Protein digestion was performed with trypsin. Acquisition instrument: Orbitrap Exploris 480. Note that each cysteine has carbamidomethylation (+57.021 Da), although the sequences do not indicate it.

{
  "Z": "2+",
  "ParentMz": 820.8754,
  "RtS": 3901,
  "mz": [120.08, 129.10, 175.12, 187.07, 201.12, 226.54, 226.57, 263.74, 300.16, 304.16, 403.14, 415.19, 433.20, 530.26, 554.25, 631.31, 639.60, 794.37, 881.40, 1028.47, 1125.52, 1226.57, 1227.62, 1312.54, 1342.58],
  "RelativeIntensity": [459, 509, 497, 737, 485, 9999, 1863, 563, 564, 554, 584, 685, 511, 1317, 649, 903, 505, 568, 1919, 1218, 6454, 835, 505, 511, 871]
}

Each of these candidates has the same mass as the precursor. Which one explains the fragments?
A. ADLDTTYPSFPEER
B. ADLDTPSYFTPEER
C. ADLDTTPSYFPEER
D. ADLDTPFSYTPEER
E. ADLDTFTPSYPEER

D
Matched b and y ions stand at 9 for A, 11 for B, 9 for C, 13 for D and 9 for E.

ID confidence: 99%
Assigned peaks: 120.08 = imm(F) | 175.12 = y1 | 187.07 = b2 | 300.16 = b3 | 304.16 = y2 | 415.19 = b4 | 433.20 = y3 | 530.26 = y4 | 554.25 = y9-H2O++ | 631.31 = y5 | 794.37 = y6 | 881.40 = y7 | 1028.47 = y8 | 1125.52 = y9 | 1226.57 = y10